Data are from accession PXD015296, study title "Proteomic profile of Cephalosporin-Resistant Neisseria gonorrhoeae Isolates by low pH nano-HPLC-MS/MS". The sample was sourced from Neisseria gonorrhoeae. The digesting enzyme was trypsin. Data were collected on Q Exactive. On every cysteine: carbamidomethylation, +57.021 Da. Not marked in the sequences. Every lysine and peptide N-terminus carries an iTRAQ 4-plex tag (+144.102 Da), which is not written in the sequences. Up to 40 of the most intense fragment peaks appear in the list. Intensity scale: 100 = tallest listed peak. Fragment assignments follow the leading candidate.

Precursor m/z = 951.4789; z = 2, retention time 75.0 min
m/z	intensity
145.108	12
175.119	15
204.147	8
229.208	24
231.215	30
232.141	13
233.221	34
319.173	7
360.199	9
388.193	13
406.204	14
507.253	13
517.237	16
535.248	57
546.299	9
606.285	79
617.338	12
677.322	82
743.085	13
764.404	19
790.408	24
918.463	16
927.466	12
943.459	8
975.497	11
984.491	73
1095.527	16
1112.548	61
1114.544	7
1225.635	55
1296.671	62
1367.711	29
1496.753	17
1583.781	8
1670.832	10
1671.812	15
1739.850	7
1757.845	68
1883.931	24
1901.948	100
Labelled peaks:
| m/z | ion |
|---|---|
| 175.119 | y(1) |
| 360.199 | y(3) |
| 546.299 | y(5) |
| 617.338 | y(6) |
| 764.404 | y(7) |
| 927.466 | y(8) |
| 984.491 | y(9) |
| 1112.548 | y(10) |
| 1225.635 | y(11) |
| 1296.671 | y(12) |
| 1367.711 | y(13) |
| 1496.753 | y(14) |
| 1583.781 | y(15) |
| 232.141 | b(1) |
| 319.173 | b(2) |
| 406.204 | b(3) |
| 535.248 | b(4) |
| 606.285 | b(5) |
| 677.322 | b(6) |
| 790.408 | b(7) |
| 918.463 | b(8) |
| 1095.527 | y(10)-NH3 |
| 388.193 | b(3)-H2O |
| 517.237 | b(4)-H2O |
| 204.147 | a(1) |
| 507.253 | a(4) |
| 1901.948 | parent |
| 145.108 | intact tag |
Match: SSSEAALQGYFASVANR 99%
PTMs: only the fixed ones | Elemental formula: C79[13C]3H128N23[15N]O28 | Theoretical neutral mass: 1900.9401 Da | Bond coverage: 14 of 16 | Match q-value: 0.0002